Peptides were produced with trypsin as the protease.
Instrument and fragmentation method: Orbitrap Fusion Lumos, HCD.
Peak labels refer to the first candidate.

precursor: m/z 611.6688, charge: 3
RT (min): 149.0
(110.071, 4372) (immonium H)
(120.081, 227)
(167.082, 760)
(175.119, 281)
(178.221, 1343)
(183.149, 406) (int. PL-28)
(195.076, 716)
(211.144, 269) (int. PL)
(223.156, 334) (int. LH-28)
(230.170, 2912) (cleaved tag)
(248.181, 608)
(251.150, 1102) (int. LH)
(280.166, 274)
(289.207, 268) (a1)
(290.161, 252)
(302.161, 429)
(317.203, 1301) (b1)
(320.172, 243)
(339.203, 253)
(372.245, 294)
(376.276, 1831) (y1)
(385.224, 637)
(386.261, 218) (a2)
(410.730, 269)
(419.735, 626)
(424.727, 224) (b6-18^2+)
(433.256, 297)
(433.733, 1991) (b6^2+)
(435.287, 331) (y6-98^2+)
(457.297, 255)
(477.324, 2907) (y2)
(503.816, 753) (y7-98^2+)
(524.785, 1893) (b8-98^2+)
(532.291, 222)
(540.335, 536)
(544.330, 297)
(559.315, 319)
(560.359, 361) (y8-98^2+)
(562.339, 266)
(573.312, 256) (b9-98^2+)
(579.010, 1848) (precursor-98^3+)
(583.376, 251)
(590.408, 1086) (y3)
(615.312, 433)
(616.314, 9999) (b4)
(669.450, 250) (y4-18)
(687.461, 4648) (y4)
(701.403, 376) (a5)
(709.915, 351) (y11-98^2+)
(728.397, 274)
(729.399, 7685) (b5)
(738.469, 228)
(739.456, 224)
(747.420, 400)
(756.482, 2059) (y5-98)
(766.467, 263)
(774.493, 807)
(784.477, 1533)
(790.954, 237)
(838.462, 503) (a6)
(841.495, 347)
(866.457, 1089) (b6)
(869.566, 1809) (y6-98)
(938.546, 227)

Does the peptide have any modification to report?
Yes, it is modified: a TMT 6/10/11-plex tag on the N-terminus, phosphorylation on S8 and a TMT 6/10/11-plex tag on K12.

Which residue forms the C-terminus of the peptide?
Lysine, written K.

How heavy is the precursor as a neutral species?
1831.985 Da, found by subtracting 1.00728 from the m/z and multiplying the difference by 3.

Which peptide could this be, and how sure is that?
[TMT6plex]-SPSDLHIS[Phospho]PLTK[TMT6plex]
Posterior probability: 0.99

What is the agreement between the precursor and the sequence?
Taking 611.6690 as the calculated m/z, the error equals -0.3 ppm.

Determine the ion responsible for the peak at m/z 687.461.
The peak at m/z 687.461 is the ion y4, which here means the last 4 residues (PLTK), charge 1+.

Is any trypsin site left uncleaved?
No site was missed.

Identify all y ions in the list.
y1, y2, y3 and y4.